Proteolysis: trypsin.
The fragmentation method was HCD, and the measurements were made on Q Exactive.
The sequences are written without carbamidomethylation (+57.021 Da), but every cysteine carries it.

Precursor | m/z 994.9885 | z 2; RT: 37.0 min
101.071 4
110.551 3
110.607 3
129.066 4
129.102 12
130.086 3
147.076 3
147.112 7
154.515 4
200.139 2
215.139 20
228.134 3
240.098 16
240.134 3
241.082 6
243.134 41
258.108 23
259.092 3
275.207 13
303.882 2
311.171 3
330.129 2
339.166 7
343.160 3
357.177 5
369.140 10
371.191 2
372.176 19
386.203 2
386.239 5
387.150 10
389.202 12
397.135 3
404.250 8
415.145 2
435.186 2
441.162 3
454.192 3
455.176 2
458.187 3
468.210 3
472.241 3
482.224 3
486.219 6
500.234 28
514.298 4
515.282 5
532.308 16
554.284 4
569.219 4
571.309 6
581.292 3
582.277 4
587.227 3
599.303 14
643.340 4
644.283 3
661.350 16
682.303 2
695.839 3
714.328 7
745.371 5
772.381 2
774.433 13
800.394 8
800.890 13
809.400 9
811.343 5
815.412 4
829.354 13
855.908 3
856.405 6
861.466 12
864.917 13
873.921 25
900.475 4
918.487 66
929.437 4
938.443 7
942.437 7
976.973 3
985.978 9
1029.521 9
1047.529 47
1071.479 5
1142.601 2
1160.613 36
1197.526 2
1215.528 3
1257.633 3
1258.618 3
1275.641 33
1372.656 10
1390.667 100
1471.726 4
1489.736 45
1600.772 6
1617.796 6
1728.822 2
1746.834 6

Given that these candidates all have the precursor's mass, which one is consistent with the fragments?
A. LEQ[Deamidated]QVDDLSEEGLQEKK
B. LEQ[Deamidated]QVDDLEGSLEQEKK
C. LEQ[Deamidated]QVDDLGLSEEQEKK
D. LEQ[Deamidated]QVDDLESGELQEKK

B = LEQ[Deamidated]QVDDLEGSLEQEKK. The b and y ion matches total 23 for A, 29 for B, 24 for C and 27 for D.

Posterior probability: 99%
Fragment annotation:
147.112 → y1
275.207 → y2
404.250 → y3
532.308 → y4
661.350 → y5
774.433 → y6
861.466 → y7
918.487 → y8
1047.529 → y9
1160.613 → y10
1275.641 → y11
1390.667 → y12
695.839 → y12(2+)
1489.736 → y13
745.371 → y13(2+)
1617.796 → y14
809.400 → y14(2+)
1746.834 → y15
873.921 → y15(2+)
938.443 → y16(2+)
243.134 → b2
372.176 → b3
500.234 → b4
599.303 → b5
714.328 → b6
829.354 → b7
942.437 → b8
1071.479 → b9
1215.528 → b11
129.102 → y1-H2O
130.086 → y1-NH3
386.239 → y3-H2O
514.298 → y4-H2O
515.282 → y4-NH3
643.340 → y5-H2O
900.475 → y8-H2O
1029.521 → y9-H2O
1142.601 → y10-H2O
1257.633 → y11-H2O
1258.618 → y11-NH3
1372.656 → y12-H2O
1471.726 → y13-H2O
1600.772 → y14-NH3
800.394 → y14-H2O(2+)
800.890 → y14-NH3(2+)
1728.822 → y15-H2O
864.917 → y15-H2O(2+)
929.437 → y16-H2O(2+)
482.224 → b4-H2O
581.292 → b5-H2O
582.277 → b5-NH3
811.343 → b7-H2O
1197.526 → b11-H2O
215.139 → a2
472.241 → a4
571.309 → a5
985.978 → prec-H2O(2+)
200.139 → internal-QV-CO
228.134 → internal-QV
241.082 → internal-EQ[Deamidated]-H2O
258.108 → internal-Q[Deamidated]Q
259.092 → internal-EQ[Deamidated]
330.129 → internal-VDD
343.160 → internal-QVD
357.177 → internal-Q[Deamidated]QV
369.140 → internal-EQ[Deamidated]Q-H2O
371.191 → internal-LEQ
386.203 → internal-QEK
387.150 → internal-EQ[Deamidated]Q
458.187 → internal-QVDD
486.219 → internal-EQ[Deamidated]QV
101.071 → imm Q